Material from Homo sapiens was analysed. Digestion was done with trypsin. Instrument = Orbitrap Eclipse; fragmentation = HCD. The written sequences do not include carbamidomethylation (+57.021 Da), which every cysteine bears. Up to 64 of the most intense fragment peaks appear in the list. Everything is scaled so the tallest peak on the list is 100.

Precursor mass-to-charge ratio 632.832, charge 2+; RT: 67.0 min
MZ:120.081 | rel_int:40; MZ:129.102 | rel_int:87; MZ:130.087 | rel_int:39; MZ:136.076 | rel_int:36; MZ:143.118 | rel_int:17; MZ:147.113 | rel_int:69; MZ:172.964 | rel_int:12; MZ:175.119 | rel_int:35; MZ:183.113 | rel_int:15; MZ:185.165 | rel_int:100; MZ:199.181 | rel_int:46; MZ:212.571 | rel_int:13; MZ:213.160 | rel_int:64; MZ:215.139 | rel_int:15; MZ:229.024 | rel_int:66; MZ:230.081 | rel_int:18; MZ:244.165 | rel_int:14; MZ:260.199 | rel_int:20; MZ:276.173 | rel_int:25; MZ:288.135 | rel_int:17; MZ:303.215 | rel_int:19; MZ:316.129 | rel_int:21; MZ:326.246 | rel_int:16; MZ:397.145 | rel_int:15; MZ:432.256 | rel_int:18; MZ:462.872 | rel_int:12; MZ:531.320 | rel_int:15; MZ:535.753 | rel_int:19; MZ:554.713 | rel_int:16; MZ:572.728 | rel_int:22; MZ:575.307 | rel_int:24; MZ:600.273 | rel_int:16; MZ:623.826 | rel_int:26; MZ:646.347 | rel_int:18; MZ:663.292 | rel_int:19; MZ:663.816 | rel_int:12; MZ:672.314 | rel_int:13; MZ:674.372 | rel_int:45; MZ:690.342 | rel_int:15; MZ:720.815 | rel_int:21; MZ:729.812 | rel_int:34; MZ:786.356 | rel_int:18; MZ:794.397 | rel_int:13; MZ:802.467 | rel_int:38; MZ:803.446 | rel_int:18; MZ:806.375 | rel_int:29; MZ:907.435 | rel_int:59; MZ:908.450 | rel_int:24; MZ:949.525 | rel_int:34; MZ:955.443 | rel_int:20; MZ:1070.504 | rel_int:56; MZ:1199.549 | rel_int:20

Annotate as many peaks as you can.
120.08 = imm. F | 129.10 = y1-H2O | 130.09 = y1-NH3 | 147.11 = y1 | 260.20 = y2 | 288.14 = a2 | 316.13 = b2 | 575.31 = y5 | 623.83 = precursor-H2O 2+ | 674.37 = y6 | 802.47 = y7

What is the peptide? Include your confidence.
EWFKVEDAIK
ID confidence: very high, 99%
Runners-up: none found